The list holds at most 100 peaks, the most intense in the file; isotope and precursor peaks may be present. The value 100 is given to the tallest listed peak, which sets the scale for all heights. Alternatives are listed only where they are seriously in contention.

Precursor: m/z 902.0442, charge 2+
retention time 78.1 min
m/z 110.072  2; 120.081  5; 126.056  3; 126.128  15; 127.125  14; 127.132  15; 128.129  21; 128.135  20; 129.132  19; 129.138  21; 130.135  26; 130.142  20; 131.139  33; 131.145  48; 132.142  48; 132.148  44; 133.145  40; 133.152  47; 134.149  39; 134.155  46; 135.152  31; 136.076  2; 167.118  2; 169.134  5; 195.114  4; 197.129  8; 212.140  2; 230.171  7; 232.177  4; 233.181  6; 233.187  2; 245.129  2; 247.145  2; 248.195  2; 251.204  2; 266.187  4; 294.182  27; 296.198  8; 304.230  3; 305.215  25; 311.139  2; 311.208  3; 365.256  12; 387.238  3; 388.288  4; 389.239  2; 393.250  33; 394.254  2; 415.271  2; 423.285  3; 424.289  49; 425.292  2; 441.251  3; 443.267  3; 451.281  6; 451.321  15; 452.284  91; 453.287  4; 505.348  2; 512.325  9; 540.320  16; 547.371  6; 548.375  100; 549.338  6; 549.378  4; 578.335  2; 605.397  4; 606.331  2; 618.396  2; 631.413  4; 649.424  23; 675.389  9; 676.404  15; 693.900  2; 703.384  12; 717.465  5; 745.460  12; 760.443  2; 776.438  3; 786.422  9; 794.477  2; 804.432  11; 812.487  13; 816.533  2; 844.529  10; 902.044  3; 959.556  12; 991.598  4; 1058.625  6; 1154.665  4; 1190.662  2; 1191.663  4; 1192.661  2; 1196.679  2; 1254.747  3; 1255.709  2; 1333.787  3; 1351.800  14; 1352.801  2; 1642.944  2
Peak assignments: 120.081 Imm-F; 126.128 reporter ion; 127.125 reporter ion; 127.132 reporter ion; 128.129 reporter ion; 128.135 reporter ion; 129.132 reporter ion; 129.138 reporter ion; 130.135 reporter ion; 130.142 reporter ion; 131.139 reporter ion; 131.145 reporter ion; 132.142 reporter ion; 132.148 reporter ion; 133.145 reporter ion; 133.152 reporter ion; 134.149 reporter ion; 134.155 reporter ion; 135.152 reporter ion; 136.076 Imm-Y; 167.118 int PP-CO; 169.134 int PV-CO; 195.114 int PP; 197.129 int PV; 247.145 int VF; 294.182 int PPV; 296.198 int PVV; 305.215 intact tag; 311.139 int FY; 393.250 int PPVV; 394.254 int PPVV isotope; 424.289 a1+; 425.292 a1+ isotope; 443.267 int PVVF; 451.321 y1+; 452.284 b1+; 453.287 b1+ isotope; 540.320 int PPVVF; 548.375 y2+; 549.338 b2+; 549.378 y2+ isotope; 606.331 int PVVFY; 618.396 a3+; 631.413 y3-H2O+; 649.424 y3+; 676.404 y9++; 703.384 int PPVVFY; 717.465 a4+; 745.460 b4+; 794.477 y4-H2O+; 812.487 y4+; 816.533 a5+; 844.529 b5+; 902.044 parent++; 959.556 y5+; 991.598 b6+; 1058.625 y6+; 1154.665 b7+; 1254.747 y8+; 1255.709 b8+; 1333.787 y9-H2O+; 1351.800 y9+; 1352.801 y9+ isotope
Ranked matches:
* [TMTpro]-FPPVVFYTPK[TMTpro], 0.99
Modified residues: a TMTpro tag on the N-terminus and a TMTpro tag on K10 | Precursor mass error: +6.1 ppm | Matched intensity: 88% | Bond coverage: 8 of 9 | Protein match: Pre-mRNA-processing-splicing factor 8 (Prpf8, Q99PV0) | Species: Mus musculus | Order taken from the database: P3-V4

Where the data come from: The sample derives from Mus musculus. Proteins were cut into peptides with trypsin. The instrument in this experiment was Orbitrap Exploris 480; ions were fragmented by HCD.